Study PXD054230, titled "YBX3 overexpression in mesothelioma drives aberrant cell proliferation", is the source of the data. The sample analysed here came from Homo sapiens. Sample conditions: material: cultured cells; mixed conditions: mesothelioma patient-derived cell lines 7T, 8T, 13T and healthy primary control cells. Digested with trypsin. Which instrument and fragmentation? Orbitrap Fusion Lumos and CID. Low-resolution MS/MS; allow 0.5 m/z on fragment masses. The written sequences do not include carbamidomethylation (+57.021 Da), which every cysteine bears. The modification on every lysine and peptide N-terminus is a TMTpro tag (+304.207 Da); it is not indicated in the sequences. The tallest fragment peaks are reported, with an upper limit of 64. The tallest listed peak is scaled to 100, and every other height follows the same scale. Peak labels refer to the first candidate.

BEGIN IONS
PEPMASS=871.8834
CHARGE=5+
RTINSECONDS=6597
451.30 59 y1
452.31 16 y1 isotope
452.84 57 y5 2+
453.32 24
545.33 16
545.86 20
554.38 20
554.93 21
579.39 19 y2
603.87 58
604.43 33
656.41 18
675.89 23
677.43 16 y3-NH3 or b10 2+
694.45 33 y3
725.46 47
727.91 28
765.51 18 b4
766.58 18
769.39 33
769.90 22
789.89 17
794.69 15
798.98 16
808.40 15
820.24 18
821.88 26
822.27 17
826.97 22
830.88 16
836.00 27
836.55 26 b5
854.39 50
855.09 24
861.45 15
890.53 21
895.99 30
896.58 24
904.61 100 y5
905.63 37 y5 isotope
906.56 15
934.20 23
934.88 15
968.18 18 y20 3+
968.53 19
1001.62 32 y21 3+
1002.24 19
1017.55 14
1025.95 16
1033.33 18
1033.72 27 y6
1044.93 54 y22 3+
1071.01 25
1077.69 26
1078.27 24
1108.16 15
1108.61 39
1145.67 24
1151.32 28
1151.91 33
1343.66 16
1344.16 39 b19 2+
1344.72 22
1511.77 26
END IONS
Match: YIAIASTTVETTDPEKEVEPALELLEPIDQK
Estimated probability: 99%
Close rivals: none close
Chemical formula: C177[13C]21H323N37[15N]6O64
Calculated monoisotopic mass: 4354.3869 Da
Precursor mass error: -1.4 ppm
Share of listed intensity explained: 32%
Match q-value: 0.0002
Source protein: Rab GDP dissociation inhibitor alpha (GDI1, P31150)
Organism: Homo sapiens
Precursor neutral mass: 4354.381 Da